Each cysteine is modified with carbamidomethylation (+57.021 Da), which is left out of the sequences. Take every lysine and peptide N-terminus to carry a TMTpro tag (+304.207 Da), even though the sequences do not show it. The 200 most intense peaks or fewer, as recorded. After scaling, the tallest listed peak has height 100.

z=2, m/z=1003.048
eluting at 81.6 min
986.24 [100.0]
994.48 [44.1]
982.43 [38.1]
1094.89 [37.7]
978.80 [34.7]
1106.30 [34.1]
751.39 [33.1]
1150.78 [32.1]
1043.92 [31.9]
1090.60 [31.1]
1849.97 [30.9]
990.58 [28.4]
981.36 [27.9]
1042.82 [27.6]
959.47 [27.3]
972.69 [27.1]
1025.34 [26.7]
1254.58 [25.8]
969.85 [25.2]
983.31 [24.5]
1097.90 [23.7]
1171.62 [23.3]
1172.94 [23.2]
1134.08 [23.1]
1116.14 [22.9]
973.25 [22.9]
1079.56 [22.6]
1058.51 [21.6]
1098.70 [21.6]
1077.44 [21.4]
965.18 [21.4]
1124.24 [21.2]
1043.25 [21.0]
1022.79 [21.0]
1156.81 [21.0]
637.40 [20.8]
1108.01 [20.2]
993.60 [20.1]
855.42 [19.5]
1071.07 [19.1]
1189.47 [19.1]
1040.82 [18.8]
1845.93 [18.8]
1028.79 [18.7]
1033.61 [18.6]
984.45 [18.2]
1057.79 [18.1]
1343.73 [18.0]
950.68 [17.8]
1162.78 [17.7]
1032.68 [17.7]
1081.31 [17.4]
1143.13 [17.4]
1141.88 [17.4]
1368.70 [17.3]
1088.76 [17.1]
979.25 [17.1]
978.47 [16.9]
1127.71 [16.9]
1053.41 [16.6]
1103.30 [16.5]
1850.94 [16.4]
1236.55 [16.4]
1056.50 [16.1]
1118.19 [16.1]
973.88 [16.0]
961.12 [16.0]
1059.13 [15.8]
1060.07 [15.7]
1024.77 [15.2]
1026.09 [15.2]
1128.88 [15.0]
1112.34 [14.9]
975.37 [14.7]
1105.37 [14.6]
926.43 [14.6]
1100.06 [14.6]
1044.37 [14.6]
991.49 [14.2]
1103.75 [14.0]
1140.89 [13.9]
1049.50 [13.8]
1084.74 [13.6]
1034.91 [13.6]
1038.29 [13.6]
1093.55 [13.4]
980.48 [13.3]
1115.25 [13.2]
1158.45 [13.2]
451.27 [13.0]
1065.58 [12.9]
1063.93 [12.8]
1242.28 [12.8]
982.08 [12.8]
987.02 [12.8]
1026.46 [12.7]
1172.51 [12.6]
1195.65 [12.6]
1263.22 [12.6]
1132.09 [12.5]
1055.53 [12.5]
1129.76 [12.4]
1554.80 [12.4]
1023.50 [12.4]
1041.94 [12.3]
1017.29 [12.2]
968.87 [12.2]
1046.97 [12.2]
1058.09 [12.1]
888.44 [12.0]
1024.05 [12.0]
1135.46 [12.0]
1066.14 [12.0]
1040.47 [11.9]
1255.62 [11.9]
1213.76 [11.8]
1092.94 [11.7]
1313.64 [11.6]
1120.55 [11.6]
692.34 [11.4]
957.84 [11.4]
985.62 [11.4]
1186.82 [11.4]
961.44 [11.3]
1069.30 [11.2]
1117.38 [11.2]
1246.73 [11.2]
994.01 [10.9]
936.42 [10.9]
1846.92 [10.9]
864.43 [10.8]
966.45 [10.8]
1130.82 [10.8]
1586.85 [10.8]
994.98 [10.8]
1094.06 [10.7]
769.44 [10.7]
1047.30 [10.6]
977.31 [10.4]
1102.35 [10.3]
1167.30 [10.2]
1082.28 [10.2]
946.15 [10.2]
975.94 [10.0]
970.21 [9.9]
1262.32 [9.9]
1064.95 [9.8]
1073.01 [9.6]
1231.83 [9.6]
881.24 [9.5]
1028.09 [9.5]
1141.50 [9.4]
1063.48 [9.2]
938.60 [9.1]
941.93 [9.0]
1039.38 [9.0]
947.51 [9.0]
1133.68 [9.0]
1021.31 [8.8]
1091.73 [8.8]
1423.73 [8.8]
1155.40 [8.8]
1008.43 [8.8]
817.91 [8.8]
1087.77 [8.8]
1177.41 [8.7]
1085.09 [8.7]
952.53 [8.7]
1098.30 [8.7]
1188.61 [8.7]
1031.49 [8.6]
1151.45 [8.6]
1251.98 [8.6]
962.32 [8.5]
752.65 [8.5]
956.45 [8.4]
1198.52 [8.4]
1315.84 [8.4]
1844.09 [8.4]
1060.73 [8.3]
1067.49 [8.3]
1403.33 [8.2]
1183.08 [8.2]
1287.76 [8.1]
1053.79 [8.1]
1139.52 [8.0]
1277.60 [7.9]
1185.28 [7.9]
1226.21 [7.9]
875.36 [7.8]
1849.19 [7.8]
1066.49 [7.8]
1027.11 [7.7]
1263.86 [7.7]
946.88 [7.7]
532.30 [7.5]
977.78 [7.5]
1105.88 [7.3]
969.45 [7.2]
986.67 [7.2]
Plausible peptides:
  NLCYANTINWK, probability 0.90
Matched intensity: 12% | Species: Macaca mulatta | Neutral mass: 2004.081 Da
Peak labels: 451.27 y1; 637.40 y2; 751.39 y3; 864.43 y4; 1079.56 y6; 1150.78 y7; 1313.64 y8; 1586.85 y10; 532.30 b2; 692.34 b3; 855.42 b4; 926.43 b5; 1040.47 b6; 1141.50 b7; 1254.58 b8; 1368.70 b9; 1554.80 b10; 1236.55 b8-H2O; 994.48 precursor-H2O 2+; 1255.62 b8 isotope

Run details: The biological material was derived from Macaca mulatta. Conditions of this sample: run type: fraction series; material: seminal fluid; mixed conditions: pre-THC, moderate THC, heavy THC and post-discontinuation samples plus pooled reference. The digesting enzyme was trypsin. These spectra were measured on Orbitrap Fusion. The fragment scans are low resolution (about ±0.5 m/z).